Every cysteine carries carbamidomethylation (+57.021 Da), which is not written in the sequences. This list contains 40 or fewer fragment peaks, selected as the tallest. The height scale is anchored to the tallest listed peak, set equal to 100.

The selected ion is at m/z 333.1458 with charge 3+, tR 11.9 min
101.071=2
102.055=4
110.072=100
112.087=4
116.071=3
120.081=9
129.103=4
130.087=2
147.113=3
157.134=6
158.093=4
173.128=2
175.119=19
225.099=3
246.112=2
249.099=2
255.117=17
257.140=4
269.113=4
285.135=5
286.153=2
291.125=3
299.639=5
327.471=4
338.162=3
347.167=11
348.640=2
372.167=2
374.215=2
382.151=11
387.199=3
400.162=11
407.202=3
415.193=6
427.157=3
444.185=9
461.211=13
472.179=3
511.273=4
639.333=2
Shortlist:
1) HFDHNGDR | 99%
PTMs: none; Chemical formula: C41H56N16O14; Theoretical neutral mass: 996.4162 Da; Error: -0.6 ppm; Matched intensity: 73%; Backbone bonds with an ion: 5 of 7; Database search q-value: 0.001; Precursor neutral mass: 996.416 Da; Cleavage: one end was not made by the enzyme; Order taken from the database: H1-F2, G6-D7
Peaks accounted for: 110.07 is Imm-H; 175.12 is y1; 461.21 is y4; 347.17 is y3; 382.15 is b3-H2O; 400.16 is b3; 120.08 is Imm-F; 444.19 is y4-NH3; 285.14 is b2; 299.64 is y5^2+; 158.09 is y1-NH3; 269.11 is b4^2+; 327.47 is prec-NH3^3+; 112.09 is Imm-R-NH3; 257.14 is a2; 291.13 is y5-NH3^2+; 348.64 is y6-NH3^2+; 372.17 is a3

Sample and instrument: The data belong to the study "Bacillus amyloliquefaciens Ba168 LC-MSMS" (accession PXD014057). Source organism: Bacillus amyloliquefaciens. Sample conditions: strain: Ba168 (CGMCC 6462); material: culture supernatant proteins; medium: inorganic nitrogen medium (glucose, ammonium sulfate); time: 72 h; extract: ammonium sulfate precipitate, tryptic digest. Digestion: trypsin. Spectra were acquired on Q Exactive.